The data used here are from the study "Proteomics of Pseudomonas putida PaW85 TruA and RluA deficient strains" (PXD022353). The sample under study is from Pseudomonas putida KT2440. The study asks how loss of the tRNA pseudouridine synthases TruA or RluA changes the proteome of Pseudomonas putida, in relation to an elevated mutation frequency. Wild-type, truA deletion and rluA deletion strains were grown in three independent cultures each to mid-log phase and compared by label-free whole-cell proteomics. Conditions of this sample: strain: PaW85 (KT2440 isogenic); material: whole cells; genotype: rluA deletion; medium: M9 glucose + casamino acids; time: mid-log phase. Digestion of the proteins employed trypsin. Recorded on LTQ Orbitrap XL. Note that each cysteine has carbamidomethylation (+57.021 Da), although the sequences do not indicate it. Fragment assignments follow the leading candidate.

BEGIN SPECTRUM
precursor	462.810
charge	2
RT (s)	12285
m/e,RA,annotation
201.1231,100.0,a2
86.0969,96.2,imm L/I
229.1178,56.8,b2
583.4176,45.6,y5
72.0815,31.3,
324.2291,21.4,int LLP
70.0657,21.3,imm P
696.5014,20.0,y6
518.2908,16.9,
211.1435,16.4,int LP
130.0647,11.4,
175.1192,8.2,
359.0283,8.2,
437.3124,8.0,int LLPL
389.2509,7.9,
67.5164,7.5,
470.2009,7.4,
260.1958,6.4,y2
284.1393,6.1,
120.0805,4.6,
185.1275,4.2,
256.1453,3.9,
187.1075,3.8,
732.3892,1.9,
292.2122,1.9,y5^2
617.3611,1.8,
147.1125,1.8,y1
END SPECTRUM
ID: DLLPLILK (confidence 95%)
PTMs: none | Molecular formula: C45H81N9O11 | Share of listed intensity explained: 76% | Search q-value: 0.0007 | Source protein: Magnesium and cobalt efflux protein CorC (corC, Q88DN5) | Protein's organism: Pseudomonas putida